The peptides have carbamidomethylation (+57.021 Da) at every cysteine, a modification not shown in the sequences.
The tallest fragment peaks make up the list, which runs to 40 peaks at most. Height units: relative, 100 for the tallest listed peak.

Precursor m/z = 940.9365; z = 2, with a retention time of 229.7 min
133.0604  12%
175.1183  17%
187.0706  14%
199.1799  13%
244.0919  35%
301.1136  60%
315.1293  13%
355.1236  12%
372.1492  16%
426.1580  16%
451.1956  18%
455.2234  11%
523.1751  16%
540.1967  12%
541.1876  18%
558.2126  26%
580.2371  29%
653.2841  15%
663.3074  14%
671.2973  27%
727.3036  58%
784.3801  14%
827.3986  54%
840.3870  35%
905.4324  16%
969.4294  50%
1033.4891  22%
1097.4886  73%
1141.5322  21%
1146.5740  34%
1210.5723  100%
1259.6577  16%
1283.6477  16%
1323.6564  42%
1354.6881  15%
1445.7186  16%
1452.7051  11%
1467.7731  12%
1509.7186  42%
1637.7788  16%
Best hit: DQGAGEILQEIFEM(ox)ER (confident)
Modified residues: oxidation on M14
Precursor error: -2.0 ppm
Backbone bonds with an ion: 13 of 15
Precursor neutral mass: 1879.858 Da
Peak annotations: 175.1183 (y_1); 451.1956 (y_3); 580.2371 (y_4); 727.3036 (y_5); 840.3870 (y_6); 969.4294 (y_7); 1097.4886 (y_8); 1210.5723 (y_9); 1323.6564 (y_10); 1452.7051 (y_11); 1509.7186 (y_12); 1637.7788 (y_14); 244.0919 (b_2); 301.1136 (b_3); 372.1492 (b_4); 558.2126 (b_6); 671.2973 (b_7); 784.3801 (b_8); 663.3074 (y_5-CH4SO); 905.4324 (y_7-CH4SO); 1033.4891 (y_8-CH4SO); 1146.5740 (y_9-CH4SO); 1259.6577 (y_10-CH4SO); 1445.7186 (y_12-CH4SO); 355.1236 (b_4-NH3); 541.1876 (b_6-NH3); 653.2841 (b_7-H2O); 187.0706 (internal GE); 315.1293 (internal GAGE)

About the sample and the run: Sample conditions: organism: Synechococcus; treatment: cyanophage infection. The sample was digested using trypsin. The spectra come from Q Exactive, and fragmentation was by HCD.